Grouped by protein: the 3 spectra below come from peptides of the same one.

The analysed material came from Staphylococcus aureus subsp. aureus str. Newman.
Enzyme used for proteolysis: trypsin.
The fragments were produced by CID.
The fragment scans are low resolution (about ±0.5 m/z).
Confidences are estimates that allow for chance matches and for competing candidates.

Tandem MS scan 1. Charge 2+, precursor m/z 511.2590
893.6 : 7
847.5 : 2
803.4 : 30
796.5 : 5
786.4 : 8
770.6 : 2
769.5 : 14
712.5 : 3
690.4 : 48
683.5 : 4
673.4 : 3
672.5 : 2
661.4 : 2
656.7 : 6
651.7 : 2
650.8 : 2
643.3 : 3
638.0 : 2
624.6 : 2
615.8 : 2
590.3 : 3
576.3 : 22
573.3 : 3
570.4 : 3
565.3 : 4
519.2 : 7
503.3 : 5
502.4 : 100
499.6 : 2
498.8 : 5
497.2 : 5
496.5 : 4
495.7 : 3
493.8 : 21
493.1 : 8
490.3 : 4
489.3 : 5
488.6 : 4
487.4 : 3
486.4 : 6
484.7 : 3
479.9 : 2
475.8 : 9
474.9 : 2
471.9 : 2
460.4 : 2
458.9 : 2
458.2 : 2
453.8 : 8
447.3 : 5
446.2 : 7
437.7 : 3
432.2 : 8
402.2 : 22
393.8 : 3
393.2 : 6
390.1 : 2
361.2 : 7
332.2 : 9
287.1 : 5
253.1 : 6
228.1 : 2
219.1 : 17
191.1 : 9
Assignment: AFINGSAGER 99%
What each peak is:
502.4 precursor-H2O++
690.4 y_7+
803.4 y_8+
576.3 y_6+
402.2 y_8++
219.1 b_2+
191.1 a_2+
475.8 y_9++
332.2 b_3+
432.2 y_4+
786.4 y_8-NH3+
519.2 y_5+
361.2 y_3+
446.2 b_4+
287.1 y_2-NH3+
590.3 b_6+
673.4 y_7-NH3+
643.3 b_7-H2O+
573.3 b_6-NH3+
847.5 b_9+
661.4 b_7+

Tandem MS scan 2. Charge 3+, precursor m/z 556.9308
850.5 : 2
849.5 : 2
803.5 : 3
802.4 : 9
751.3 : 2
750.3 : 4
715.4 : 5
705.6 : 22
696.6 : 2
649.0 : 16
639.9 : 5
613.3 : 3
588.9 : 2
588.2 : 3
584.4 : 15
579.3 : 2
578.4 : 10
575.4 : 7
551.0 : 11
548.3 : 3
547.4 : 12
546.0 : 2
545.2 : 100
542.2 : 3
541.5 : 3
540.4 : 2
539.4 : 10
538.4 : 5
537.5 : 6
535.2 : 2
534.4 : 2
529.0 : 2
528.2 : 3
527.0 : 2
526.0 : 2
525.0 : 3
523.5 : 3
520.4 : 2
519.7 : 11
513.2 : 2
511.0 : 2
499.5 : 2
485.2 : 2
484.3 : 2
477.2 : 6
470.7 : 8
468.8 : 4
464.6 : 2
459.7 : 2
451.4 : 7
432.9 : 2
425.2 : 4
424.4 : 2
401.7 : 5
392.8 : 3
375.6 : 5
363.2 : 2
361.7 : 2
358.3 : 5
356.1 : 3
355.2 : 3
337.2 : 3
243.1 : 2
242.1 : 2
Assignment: QMLEEHVSHTNSTR 99%
What each peak is:
705.6 y_12++
649.0 y_11++
584.4 y_10++
551.0 precursor-H2O+++
519.7 y_9++
578.4 y_5+
802.4 y_7+
470.7 y_12+++
451.4 y_8++
477.2 y_4+
715.4 y_6+
401.7 y_7++
750.3 b_6-H2O+
613.3 b_5-H2O+
355.2 b_3-H2O+
803.5 y_7+ isotope
579.3 y_5+ isotope

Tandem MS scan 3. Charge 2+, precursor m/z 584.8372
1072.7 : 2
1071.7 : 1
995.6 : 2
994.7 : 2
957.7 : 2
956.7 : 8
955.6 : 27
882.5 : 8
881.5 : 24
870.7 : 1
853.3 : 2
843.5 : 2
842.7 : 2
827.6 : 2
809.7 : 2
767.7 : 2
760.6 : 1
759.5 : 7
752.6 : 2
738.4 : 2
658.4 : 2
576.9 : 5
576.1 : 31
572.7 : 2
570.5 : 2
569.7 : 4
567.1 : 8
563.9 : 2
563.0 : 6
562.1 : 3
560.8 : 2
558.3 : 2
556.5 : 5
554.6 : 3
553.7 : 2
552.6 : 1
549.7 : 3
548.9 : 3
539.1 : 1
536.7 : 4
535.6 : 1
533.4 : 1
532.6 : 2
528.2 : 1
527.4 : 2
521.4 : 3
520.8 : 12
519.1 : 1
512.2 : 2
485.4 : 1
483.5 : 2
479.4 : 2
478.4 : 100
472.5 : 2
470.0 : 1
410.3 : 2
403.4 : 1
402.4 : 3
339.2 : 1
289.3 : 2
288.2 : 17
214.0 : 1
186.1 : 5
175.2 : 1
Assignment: NVPVNKDAIAK 90%
What each peak is:
478.4 y_9++
576.1 precursor-H2O++
955.6 y_9+
956.7 y_9+ isotope
759.5 y_7+
186.1 a_2+
402.4 y_4+
994.7 a_10+
760.6 y_7+ isotope

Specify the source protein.
Glutamate synthase, large subunit (gltB, A0A0H3KEH4).

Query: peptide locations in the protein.
NVPVNKDAIAK (125-135), AFINGSAGER (1330-1339), QMLEEHVSHTNSTR (1421-1434).

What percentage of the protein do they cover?
The protein has 1499 residues and they cover 35 of them (2%).